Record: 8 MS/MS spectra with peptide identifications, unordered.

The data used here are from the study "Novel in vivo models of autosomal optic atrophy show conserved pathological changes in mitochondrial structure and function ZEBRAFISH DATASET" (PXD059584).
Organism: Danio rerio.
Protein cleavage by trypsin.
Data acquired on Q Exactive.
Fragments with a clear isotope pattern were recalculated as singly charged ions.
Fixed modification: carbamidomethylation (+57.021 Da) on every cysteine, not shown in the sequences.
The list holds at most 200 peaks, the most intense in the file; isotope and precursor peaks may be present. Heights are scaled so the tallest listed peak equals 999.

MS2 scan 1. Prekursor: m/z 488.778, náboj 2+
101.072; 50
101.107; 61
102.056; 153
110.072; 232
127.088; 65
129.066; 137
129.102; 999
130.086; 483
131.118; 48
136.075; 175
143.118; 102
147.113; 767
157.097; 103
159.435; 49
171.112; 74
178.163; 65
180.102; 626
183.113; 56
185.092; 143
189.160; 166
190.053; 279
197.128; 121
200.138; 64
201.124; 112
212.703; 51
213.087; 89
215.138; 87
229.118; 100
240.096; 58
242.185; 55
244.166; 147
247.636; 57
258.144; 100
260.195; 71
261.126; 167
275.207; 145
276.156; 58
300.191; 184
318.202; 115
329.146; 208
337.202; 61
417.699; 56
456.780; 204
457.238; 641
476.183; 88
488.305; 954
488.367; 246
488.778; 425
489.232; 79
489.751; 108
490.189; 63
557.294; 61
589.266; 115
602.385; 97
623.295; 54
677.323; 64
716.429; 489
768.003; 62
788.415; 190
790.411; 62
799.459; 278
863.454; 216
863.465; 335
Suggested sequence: IM[Oxidation]NDVIKK [99%]
Elemental formula: C42H77N11O13S
Calculated monoisotopic mass: 975.5423 Da
Intensity explained: 40%
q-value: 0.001
Marked peaks:
| m/z | ion |
|---|---|
| 101.107 | imm(K) |
| 129.102 | y1-18 |
| 130.086 | y1-17 |
| 147.113 | y1 |
| 197.128 | b2-64 |
| 261.126 | b2 |
| 275.207 | y2 |
| 329.146 | int NDV |
| 456.780 | precursor-64^2+ |
| 476.183 | int M[Oxidation]NDV |
| 488.778 | precursor^2+ |
| 589.266 | b5 |
| 602.385 | y5 |
| 716.429 | y6 |
| 863.465 | y7 |

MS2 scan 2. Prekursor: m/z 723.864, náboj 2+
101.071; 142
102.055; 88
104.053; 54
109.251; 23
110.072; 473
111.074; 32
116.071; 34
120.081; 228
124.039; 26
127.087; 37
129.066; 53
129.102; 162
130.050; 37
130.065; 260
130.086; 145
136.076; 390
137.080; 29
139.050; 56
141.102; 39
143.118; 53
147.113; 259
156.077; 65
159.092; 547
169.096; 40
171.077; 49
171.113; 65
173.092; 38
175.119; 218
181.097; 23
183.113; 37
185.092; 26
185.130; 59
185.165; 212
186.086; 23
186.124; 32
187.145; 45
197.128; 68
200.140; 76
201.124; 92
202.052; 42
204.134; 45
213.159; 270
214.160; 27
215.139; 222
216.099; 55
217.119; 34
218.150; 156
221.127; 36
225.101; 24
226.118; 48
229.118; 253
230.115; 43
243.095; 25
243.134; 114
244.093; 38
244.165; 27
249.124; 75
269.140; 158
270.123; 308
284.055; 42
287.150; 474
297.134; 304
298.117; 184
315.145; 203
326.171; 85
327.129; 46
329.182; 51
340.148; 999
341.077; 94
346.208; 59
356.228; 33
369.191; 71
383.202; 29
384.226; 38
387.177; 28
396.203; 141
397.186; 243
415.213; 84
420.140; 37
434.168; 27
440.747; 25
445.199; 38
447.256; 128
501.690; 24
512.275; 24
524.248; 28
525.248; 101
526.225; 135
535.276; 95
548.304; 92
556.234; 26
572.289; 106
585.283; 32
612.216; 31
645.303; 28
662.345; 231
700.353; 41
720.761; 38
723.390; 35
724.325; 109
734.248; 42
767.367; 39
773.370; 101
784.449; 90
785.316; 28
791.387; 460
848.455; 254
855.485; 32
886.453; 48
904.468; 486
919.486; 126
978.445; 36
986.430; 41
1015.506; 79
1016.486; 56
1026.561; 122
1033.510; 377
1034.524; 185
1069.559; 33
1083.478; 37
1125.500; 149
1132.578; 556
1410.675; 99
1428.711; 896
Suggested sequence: QWVELENTTQAK [99%]
Elemental formula: C63H99N17O22
Calculated monoisotopic mass: 1445.7151 Da
Intensity explained: 43%
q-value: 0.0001
Marked peaks:
| m/z | ion |
|---|---|
| 101.071 | a1 |
| 102.055 | imm(E) |
| 129.102 | y1-18 |
| 130.086 | y1-17 |
| 147.113 | y1 |
| 159.092 | imm(W) |
| 200.140 | y2-18 |
| 201.124 | y2-17 |
| 215.139 | int EL-28 |
| 216.099 | int NT |
| 218.150 | y2 |
| 229.118 | int VE |
| 230.115 | int TQ |
| 243.134 | int EL |
| 244.093 | int EN |
| 287.150 | a2 |
| 297.134 | b2-18 |
| 298.117 | b2-17 |
| 315.145 | b2 |
| 329.182 | y3-17 |
| 346.208 | y3 |
| 397.186 | b3-17 |
| 447.256 | y4 |
| 525.248 | b4-18 |
| 526.225 | b4-17 |
| 548.304 | y5 |
| 662.345 | y6 |
| 767.367 | b6-18 |
| 791.387 | y7 |
| 904.468 | y8 |
| 1015.506 | y9-18 |
| 1016.486 | y9-17 |
| 1033.510 | y9 |
| 1132.578 | y10 |

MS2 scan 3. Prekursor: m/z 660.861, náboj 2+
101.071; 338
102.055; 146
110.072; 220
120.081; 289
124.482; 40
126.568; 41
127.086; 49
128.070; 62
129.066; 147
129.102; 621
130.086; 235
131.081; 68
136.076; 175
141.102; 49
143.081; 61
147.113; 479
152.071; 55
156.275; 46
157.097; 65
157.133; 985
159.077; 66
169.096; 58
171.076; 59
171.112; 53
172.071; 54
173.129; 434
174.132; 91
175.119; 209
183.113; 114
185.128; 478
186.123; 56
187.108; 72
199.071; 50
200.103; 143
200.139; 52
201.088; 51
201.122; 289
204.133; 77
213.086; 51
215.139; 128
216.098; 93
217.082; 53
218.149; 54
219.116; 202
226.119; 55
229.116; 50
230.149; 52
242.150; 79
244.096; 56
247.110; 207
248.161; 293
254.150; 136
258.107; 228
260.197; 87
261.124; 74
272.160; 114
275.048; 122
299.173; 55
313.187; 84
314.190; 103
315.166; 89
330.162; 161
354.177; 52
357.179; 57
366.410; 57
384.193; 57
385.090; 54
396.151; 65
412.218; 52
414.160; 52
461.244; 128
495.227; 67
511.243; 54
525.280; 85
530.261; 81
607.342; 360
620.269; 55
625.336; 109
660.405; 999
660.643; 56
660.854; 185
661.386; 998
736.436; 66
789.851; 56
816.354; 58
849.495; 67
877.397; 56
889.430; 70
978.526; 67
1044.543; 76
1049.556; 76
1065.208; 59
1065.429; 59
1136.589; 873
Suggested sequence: ALSAENKPYVTK [99%]
Elemental formula: C59H97N15O19
Calculated monoisotopic mass: 1319.7085 Da
Intensity explained: 37%
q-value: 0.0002
Marked peaks:
| m/z | ion |
|---|---|
| 102.055 | imm(E) |
| 129.102 | y1-18 |
| 130.086 | y1-17 |
| 136.076 | imm(Y) |
| 147.113 | y1 |
| 157.133 | a2 |
| 185.128 | b2 |
| 230.149 | y2-18 |
| 248.161 | y2 |
| 254.150 | b3-18 |
| 272.160 | b3 |
| 525.280 | y9^2+ |
| 607.342 | y5 |
| 625.336 | y11^2+ |
| 849.495 | y7 |
| 978.526 | y8 |
| 1049.556 | y9 |
| 1136.589 | y10 |

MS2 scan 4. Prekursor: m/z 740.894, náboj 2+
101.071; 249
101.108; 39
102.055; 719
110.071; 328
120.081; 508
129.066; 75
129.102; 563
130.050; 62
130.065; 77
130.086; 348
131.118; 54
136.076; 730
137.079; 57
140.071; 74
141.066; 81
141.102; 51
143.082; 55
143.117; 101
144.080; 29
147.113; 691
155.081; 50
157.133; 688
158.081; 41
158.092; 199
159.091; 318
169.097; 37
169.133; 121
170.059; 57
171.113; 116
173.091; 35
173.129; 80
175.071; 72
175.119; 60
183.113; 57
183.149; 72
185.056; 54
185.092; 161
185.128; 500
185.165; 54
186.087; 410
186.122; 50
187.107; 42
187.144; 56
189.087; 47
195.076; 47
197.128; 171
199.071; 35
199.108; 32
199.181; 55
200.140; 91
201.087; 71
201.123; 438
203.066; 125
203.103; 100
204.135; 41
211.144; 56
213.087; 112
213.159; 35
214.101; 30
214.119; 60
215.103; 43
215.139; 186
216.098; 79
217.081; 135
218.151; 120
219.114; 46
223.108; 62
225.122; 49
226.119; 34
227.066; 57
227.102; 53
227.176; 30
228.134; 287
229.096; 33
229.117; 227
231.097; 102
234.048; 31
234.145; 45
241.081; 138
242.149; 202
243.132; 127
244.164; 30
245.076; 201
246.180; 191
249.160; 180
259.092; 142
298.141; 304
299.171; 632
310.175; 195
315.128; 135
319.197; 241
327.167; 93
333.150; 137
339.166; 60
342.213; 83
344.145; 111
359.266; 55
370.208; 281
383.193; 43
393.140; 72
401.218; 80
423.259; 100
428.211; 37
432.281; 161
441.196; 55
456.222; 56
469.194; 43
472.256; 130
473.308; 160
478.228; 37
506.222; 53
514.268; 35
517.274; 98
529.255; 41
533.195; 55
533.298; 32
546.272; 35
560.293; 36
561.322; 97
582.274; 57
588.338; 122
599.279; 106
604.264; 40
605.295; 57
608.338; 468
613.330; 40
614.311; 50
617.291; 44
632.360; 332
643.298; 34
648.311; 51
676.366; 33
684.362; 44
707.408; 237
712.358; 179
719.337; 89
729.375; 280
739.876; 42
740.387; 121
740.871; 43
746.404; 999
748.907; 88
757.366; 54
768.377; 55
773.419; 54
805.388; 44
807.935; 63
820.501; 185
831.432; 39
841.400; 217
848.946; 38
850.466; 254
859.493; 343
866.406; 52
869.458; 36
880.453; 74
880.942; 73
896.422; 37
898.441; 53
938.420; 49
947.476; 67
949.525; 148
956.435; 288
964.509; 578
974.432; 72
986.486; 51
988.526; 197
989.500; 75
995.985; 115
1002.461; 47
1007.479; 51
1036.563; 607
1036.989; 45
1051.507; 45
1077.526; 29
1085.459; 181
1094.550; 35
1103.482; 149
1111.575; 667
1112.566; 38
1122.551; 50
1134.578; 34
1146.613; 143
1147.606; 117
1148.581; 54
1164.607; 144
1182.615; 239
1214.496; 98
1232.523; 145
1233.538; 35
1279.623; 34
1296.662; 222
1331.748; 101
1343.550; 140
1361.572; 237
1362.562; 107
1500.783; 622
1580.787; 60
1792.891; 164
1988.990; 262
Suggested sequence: ALNAFNVYDNIVK [99%]
Elemental formula: C68H105N17O20
Calculated monoisotopic mass: 1479.7722 Da
Intensity explained: 29%
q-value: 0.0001
Marked peaks:
| m/z | ion |
|---|---|
| 101.108 | imm(K) |
| 120.081 | imm(F) |
| 129.102 | y1-18 |
| 130.086 | y1-17 |
| 136.076 | imm(Y) |
| 137.079 | imm(Y) iso1 |
| 147.113 | y1 |
| 157.133 | a2 |
| 185.128 | b2 |
| 246.180 | y2 |
| 299.171 | b3 |
| 342.213 | a4 |
| 359.266 | y3 |
| 370.208 | b4 |
| 393.140 | int YDN |
| 473.308 | y4 |
| 506.222 | int YDNI |
| 517.274 | b5 |
| 588.338 | y5 |
| 850.466 | y7 |
| 947.476 | y8-17 |
| 964.509 | y8 |
| 1094.550 | y9-17 |
| 1111.575 | y9 |
| 1164.607 | y10-18 |
| 1182.615 | y10 |
| 1279.623 | y11-17 |
| 1296.662 | y11 |

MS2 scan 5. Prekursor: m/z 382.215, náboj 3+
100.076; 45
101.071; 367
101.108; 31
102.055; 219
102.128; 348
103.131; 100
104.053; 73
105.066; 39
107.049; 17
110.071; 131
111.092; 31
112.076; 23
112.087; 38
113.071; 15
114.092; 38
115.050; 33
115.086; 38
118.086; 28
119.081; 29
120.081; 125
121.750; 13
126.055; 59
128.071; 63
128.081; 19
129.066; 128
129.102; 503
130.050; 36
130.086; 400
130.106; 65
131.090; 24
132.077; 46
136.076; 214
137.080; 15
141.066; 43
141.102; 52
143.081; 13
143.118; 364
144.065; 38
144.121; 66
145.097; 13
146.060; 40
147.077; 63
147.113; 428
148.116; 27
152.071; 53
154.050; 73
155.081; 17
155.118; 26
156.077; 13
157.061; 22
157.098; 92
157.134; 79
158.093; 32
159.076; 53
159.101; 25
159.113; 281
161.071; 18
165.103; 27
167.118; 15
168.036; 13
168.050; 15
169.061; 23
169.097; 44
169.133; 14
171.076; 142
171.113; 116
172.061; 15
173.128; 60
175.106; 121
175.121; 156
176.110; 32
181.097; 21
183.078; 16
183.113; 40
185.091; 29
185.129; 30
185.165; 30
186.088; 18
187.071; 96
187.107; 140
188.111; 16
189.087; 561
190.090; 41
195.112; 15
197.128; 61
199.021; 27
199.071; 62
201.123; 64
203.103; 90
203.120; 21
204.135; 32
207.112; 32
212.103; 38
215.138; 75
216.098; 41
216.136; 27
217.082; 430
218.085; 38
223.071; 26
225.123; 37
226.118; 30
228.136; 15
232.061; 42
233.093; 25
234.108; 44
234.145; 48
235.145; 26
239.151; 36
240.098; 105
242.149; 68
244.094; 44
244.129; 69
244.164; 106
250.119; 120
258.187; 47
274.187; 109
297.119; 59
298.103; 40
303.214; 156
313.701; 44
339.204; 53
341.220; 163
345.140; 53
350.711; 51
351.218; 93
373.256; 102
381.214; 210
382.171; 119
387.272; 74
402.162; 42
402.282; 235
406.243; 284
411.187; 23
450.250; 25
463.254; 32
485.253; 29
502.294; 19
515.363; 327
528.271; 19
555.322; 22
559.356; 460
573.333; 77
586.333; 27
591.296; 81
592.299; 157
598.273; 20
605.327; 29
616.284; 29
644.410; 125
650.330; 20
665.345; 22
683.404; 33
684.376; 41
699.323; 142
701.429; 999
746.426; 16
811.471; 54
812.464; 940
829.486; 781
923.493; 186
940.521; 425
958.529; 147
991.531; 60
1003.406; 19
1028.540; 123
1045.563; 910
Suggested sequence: VSEQGELVRK [99%]
Elemental formula: C48H85N15O17
Calculated monoisotopic mass: 1143.6248 Da
Intensity explained: 56%
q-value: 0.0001
Marked peaks:
| m/z | ion |
|---|---|
| 101.071 | imm(Q) |
| 101.108 | imm(K) |
| 102.055 | imm(E) |
| 112.087 | imm(R-17) |
| 129.102 | y1-18 |
| 130.086 | y1-17 |
| 130.106 | y1-18 iso1 |
| 131.090 | y1-17 iso1 |
| 147.113 | y1 |
| 148.116 | y1 iso1 |
| 158.093 | int QG-28 |
| 159.076 | int GE-28 |
| 159.113 | a2 |
| 169.061 | int GE-18 |
| 169.097 | b2-18 |
| 186.088 | int QG |
| 187.071 | int GE |
| 187.107 | b2 |
| 188.111 | b2 iso1 |
| 189.087 | int SE-28 |
| 190.090 | int SE-28 iso1 |
| 199.071 | int SE-18 |
| 217.082 | int SE |
| 218.085 | int SE iso1 |
| 258.187 | y4^2+ |
| 303.214 | y2 |
| 313.701 | y5-18^2+ |
| 345.140 | int SEQ |
| 351.218 | y6^2+ |
| 402.162 | int SEQG |
| 402.282 | y3 |
| 406.243 | y7-18^2+ |
| 515.363 | y4 |
| 644.410 | y5 |
| 701.429 | y6 |
| 811.471 | y7-18 |
| 812.464 | y7-17 |
| 829.486 | y7 |
| 940.521 | y8-18 |
| 958.529 | y8 |
| 1028.540 | y9-17 |
| 1045.563 | y9 |

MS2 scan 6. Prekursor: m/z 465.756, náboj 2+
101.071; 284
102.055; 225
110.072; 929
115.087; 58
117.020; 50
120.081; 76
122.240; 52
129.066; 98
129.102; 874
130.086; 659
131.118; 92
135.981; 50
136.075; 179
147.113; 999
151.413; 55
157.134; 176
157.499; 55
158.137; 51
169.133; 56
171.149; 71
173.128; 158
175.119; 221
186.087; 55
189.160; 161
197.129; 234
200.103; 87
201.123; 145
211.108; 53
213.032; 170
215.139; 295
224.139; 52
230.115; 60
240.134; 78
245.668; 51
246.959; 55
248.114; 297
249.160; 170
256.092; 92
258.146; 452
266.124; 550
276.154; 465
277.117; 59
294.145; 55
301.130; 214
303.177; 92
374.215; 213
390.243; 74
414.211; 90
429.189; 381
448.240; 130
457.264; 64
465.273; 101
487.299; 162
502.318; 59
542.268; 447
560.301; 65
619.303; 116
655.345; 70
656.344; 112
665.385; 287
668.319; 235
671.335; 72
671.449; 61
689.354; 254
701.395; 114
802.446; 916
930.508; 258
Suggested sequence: GAHYILEK [99%]
Elemental formula: C43H67N11O12
Calculated monoisotopic mass: 929.4971 Da
Intensity explained: 64%
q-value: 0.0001
Marked peaks:
| m/z | ion |
|---|---|
| 101.071 | a2 |
| 102.055 | imm(E) |
| 110.072 | imm(H) |
| 129.066 | b2 |
| 129.102 | y1-18 |
| 130.086 | y1-17 |
| 136.075 | imm(Y) |
| 147.113 | y1 |
| 248.114 | b3-18 |
| 258.146 | y2-18 |
| 266.124 | b3 |
| 276.154 | y2 |
| 301.130 | int HY |
| 414.211 | int HYI |
| 429.189 | b4 |
| 502.318 | y4 |
| 542.268 | b5 |
| 655.345 | b6 |
| 665.385 | y5 |
| 802.446 | y6 |
| 930.508 | precursor |

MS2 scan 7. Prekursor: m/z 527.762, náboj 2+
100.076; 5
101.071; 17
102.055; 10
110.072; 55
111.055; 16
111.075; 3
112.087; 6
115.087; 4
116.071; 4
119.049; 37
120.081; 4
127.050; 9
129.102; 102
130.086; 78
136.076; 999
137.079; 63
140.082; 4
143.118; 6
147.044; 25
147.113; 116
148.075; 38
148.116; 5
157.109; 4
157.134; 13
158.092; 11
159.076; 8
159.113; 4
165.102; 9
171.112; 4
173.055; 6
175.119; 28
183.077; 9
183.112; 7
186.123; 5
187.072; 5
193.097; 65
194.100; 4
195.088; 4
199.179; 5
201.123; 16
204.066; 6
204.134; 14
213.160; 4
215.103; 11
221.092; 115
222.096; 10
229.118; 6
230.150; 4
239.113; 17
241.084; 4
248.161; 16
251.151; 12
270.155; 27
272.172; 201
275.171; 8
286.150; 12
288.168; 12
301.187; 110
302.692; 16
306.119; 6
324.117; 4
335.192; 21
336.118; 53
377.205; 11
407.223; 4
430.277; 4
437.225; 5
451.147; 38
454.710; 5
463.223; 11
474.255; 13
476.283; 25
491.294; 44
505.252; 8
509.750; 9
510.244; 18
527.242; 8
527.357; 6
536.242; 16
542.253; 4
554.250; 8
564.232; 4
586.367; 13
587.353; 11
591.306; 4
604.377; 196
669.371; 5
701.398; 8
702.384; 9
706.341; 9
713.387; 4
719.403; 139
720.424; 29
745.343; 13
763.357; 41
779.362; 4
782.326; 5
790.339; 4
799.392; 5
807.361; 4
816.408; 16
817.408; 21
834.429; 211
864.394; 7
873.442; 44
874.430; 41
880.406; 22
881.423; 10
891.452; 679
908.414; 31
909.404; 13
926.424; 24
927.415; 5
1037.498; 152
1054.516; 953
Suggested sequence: YGDDLRSTK [99%]
Elemental formula: C44H71N13O17
Calculated monoisotopic mass: 1053.5091 Da
Intensity explained: 76%
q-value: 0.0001
Marked peaks:
| m/z | ion |
|---|---|
| 112.087 | imm(R-17) |
| 129.102 | y1-18 |
| 130.086 | y1-17 |
| 136.076 | imm(Y) |
| 137.079 | imm(Y) iso1 |
| 147.113 | y1 |
| 148.116 | y1 iso1 |
| 173.055 | int GD |
| 193.097 | a2 |
| 194.100 | a2 iso1 |
| 201.123 | int DL-28 |
| 221.092 | b2 |
| 222.096 | b2 iso1 |
| 229.118 | int DL |
| 230.150 | y2-18 |
| 248.161 | y2 |
| 302.692 | y5^2+ |
| 335.192 | y3 |
| 336.118 | b3 |
| 437.225 | y8-18^2+ |
| 451.147 | b4 |
| 454.710 | b8^2+ |
| 491.294 | y4 |
| 564.232 | b5 |
| 586.367 | y5-18 |
| 587.353 | y5-17 |
| 604.377 | y5 |
| 701.398 | y6-18 |
| 702.384 | y6-17 |
| 719.403 | y6 |
| 790.339 | b7-17 |
| 807.361 | b7 |
| 817.408 | y7-17 |
| 834.429 | y7 |
| 873.442 | y8-18 |
| 874.430 | y8-17 |
| 891.452 | y8 |
| 908.414 | b8 |
| 1054.516 | precursor |

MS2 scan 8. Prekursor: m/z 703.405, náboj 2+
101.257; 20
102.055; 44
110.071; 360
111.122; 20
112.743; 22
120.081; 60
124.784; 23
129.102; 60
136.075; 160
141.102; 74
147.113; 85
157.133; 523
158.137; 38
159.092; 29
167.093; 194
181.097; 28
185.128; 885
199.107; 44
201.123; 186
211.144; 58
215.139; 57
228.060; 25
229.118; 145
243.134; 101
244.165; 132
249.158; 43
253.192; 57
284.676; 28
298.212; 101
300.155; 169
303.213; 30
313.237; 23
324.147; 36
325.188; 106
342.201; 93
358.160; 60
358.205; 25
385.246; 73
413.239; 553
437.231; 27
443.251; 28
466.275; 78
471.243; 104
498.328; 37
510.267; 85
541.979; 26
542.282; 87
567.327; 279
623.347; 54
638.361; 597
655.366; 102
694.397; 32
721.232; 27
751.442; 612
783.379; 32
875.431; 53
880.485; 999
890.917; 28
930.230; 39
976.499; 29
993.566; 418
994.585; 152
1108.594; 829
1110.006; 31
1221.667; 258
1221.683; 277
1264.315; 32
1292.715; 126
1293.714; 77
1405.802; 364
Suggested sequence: LALDIEIATYRK [99%]
Elemental formula: C64H108N16O19
Calculated monoisotopic mass: 1404.7977 Da
Intensity explained: 77%
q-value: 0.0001
Marked peaks:
| m/z | ion |
|---|---|
| 102.055 | imm(E) |
| 129.102 | y1-18 |
| 136.075 | imm(Y) |
| 147.113 | y1 |
| 157.133 | a2 |
| 158.137 | a2 iso1 |
| 185.128 | b2 |
| 201.123 | int LD-28 |
| 215.139 | int IE-28 |
| 229.118 | int LD |
| 243.134 | int IE |
| 298.212 | b3 |
| 300.155 | int ALD |
| 303.213 | y2 |
| 342.201 | int LDI |
| 358.160 | int DIE |
| 385.246 | a4 |
| 413.239 | b4 |
| 466.275 | y3 |
| 471.243 | int LDIE |
| 567.327 | y4 |
| 638.361 | y5 |
| 655.366 | b6 |
| 694.397 | precursor-18^2+ |
| 751.442 | y6 |
| 880.485 | y7 |
| 993.566 | y8 |
| 1108.594 | y9 |
| 1221.683 | y10 |
| 1292.715 | y11 |
| 1293.714 | y11 iso1 |
| 1405.802 | precursor |